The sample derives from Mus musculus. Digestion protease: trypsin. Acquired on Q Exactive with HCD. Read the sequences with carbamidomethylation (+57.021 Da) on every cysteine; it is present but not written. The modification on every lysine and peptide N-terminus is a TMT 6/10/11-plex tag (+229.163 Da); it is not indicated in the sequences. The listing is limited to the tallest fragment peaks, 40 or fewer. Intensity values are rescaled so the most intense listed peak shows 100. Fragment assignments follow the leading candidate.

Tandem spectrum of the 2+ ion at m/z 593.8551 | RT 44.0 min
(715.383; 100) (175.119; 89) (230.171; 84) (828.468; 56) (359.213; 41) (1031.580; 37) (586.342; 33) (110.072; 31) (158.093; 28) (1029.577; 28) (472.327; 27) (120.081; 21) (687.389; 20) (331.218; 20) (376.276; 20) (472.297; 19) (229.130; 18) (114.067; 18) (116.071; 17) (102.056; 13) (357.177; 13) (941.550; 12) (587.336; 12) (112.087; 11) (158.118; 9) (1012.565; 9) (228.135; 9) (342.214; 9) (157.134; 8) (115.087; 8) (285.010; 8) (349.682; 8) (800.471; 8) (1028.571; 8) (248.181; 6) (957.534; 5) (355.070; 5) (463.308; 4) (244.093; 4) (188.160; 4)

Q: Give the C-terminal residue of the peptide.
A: Arginine (R).

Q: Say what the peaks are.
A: 102.056 -> imm. E; 112.087 -> imm. R-NH3; 158.093 -> y1-NH3; 175.119 -> y1; 228.135 -> int. LN; 229.130 -> y2-NH3; 230.171 -> intact tag; 244.093 -> int. NE; 331.218 -> a1; 342.214 -> y3-NH3; 357.177 -> int. LNE; 359.213 -> b1; 472.297 -> b2; 472.327 -> y4; 586.342 -> b3; 687.389 -> a4; 715.383 -> b4; 800.471 -> a5; 828.468 -> b5; 941.550 -> b6

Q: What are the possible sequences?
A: ELNELLAR (confident, 99%)

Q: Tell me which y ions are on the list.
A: y1 and y4.

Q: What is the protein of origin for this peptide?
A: Coiled-coil domain-containing protein 57 (Ccdc57, Q6PHN1), residues 9 to 16.

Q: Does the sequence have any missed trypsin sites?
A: None present.